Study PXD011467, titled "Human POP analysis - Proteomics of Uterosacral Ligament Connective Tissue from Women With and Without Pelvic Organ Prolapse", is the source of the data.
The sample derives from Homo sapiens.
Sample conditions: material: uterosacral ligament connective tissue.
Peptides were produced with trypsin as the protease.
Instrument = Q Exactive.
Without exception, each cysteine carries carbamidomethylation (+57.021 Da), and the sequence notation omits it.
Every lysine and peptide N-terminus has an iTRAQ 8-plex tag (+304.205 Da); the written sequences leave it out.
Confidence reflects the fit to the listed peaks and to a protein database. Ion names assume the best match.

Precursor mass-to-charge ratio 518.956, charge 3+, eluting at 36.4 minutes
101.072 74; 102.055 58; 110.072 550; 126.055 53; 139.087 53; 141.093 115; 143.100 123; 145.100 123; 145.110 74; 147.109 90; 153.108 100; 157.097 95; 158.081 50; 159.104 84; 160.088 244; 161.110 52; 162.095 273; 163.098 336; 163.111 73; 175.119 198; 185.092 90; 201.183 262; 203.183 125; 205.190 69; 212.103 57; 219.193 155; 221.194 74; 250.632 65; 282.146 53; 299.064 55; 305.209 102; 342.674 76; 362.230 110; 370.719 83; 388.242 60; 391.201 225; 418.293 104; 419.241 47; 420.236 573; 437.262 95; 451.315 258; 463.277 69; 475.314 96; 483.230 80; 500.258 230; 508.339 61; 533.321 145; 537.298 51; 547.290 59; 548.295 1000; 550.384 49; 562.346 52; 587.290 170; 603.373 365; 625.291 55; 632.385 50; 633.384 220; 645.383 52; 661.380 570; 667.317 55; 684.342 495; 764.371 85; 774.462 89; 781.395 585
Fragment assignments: 175.119 = y1 +R; 500.258 = y4 +PNN; 250.632 = y4^2+; 587.290 = y5 +S; 684.342 = y6 +P; 342.674 = y6^2+; 781.395 = y7 +P; 391.201 = y7^2+; 420.236 = b1 +D; 548.295 = b2 +Q; 661.380 = b3 +L; 774.462 = b4 +L; 483.230 = y4-NH3; 667.317 = y6-NH3; 764.371 = y7-NH3; 633.384 = a3; 157.097 = int(PS-CO); 185.092 = int(PS); 212.103 = int(PN); 282.146 = int(PPS); 101.072 = imm(Q)
ID: DQLLPPSPNNR - confident
PTMs: only the fixed ones; Formula: C60[13C]7H111N20[15N]O21; Share of listed intensity explained: 50%; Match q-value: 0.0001; Protein's organism: Homo sapiens; Precursor neutral mass: 1553.846 Da